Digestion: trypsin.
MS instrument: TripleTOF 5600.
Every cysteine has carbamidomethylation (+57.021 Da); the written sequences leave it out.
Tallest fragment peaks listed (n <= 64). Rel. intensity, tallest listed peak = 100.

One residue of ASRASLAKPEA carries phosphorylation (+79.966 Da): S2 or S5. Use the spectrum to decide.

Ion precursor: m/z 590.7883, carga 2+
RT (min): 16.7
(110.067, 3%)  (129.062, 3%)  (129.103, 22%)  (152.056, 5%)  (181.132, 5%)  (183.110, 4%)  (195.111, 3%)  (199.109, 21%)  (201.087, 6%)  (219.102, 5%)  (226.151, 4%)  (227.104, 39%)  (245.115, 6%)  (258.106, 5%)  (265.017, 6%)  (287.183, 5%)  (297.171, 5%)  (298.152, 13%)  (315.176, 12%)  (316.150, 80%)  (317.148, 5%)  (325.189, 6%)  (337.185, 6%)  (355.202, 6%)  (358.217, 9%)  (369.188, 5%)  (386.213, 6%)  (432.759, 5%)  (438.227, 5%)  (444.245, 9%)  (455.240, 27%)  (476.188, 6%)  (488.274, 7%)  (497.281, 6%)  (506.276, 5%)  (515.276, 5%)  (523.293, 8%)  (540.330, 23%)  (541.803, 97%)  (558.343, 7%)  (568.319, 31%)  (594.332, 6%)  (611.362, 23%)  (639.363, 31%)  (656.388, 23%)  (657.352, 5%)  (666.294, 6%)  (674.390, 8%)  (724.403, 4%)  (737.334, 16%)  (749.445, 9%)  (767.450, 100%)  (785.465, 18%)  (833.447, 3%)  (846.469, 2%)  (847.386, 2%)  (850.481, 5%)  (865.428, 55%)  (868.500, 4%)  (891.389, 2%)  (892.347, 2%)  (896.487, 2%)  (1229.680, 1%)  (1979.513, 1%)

Evidence: b3 at 315.176 and b4 at 386.213. Fits S5. Does not fit S2. The modification lies on S5, hence ASRAS(+79.97)LAKPEA.

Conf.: confident, 99%
Peak identities: 199.11 = int PE-CO, 201.09 = y2-H2O, 219.10 = y2, 227.10 = int PE, 287.18 = a3, 297.17 = b3-H2O, 298.15 = b3-NH3, 315.18 = b3, 316.15 = y3, 358.22 = a4, 369.19 = b4-NH3, 386.21 = b4, 432.76 = b9-H3PO4(2+), 444.25 = y4, 455.24 = b5-H3PO4, 497.28 = y5-H2O, 506.28 = y10-H3PO4(2+), 515.28 = y5, 541.80 = parent-H3PO4(2+), 568.32 = b6-H3PO4, 639.36 = b7-H3PO4, 666.29 = b6, 737.33 = b7, 767.45 = b8-H3PO4, 865.43 = b8